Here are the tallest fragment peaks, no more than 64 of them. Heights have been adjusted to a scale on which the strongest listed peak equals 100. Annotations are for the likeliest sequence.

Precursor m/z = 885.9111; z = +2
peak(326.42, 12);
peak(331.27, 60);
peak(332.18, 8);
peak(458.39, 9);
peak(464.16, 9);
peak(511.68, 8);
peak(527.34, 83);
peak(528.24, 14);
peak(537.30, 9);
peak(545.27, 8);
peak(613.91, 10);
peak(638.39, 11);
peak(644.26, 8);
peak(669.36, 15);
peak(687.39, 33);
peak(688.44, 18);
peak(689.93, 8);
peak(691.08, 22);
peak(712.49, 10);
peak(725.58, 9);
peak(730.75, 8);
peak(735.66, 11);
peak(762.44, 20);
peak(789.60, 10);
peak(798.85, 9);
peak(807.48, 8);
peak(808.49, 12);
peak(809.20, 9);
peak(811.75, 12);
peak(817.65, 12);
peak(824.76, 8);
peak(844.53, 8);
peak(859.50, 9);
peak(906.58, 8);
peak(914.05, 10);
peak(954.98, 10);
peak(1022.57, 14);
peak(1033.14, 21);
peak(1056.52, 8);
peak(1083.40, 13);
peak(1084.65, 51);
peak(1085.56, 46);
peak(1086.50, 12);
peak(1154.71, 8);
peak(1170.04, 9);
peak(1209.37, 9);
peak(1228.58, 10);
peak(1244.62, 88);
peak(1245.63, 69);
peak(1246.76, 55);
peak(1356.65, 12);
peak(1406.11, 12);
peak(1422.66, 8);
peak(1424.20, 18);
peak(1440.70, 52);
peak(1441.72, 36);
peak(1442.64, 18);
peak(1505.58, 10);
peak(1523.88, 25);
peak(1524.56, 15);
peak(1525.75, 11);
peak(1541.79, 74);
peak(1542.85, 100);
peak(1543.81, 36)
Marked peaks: y3 +TPN 331.27 | y5 +PV 527.34 | y6 +C(+57.02) 687.39 | b9 1084.65 | b10 +C(+57.02) 1244.62 | b12 +PV 1440.70 | b13 +T 1541.79 | y6-H2O 669.36 | y11-H2O^2 691.08 | b12-H2O 1422.66 | a9 1056.52 | y5 M+1 528.24 | y6 M+1 688.44 | b10 M+1 1245.63 | b12 M+1 1441.72
Peptide candidates:
1) EGSVFSKYWC(+57.02)PVTPN (confidence 60%)

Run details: The biological source of the sample is Sus scrofa domesticus. Sample details: strain: Pietrain; material: ejaculated spermatozoa; health: mature fertile; fraction: gel band 18; extract: SDS extraction, SDS-PAGE in-gel tryptic digest. Protease: trypsin. The peptide ions were fragmented by CID; the mass spectrometer was LTQ Orbitrap Velos. The fragment scans are low resolution (about ±0.5 m/z).